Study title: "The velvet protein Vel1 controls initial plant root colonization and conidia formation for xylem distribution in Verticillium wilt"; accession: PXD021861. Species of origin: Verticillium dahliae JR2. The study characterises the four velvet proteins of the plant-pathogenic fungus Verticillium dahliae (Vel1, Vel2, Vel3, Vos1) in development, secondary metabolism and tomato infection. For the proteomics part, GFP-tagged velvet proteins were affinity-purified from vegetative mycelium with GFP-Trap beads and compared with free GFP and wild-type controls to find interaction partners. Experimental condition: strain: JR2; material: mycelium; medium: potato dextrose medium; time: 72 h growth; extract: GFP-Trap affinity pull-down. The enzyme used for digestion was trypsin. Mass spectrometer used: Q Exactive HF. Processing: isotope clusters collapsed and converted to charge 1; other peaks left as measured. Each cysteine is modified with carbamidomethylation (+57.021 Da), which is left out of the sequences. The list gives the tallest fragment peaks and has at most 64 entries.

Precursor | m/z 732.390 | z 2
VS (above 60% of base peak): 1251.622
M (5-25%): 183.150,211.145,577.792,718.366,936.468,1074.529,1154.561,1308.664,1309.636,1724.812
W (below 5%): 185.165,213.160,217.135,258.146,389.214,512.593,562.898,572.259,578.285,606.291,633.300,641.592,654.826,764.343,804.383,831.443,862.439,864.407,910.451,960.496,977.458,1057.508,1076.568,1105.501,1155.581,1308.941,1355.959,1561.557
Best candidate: IVPPFYQMVNQK (very likely, 90%)
Modifications: none
Formula: C69H106N16O17S
Share of listed intensity explained: 47%
Backbone bonds with an ion: 5 of 11
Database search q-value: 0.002
From protein: Peptidase A1 domain-containing protein (BJF96_g4159, A0A2J8CLK8)
Taxon: Verticillium dahliae
Residues whose order the peaks leave open: I1-V2, Y6-V9, N10-K12
Peaks accounted for:
- 1251.622: y10
- 1154.561: y9
- 577.792: y9²⁺
- 764.343: PPFYQM internal
- 1057.508: y8
- 389.214: y3
- 258.146: y2-NH3
- 185.165: a2
- 633.300: PPFYQ internal
- 910.451: y7
- 213.160: b2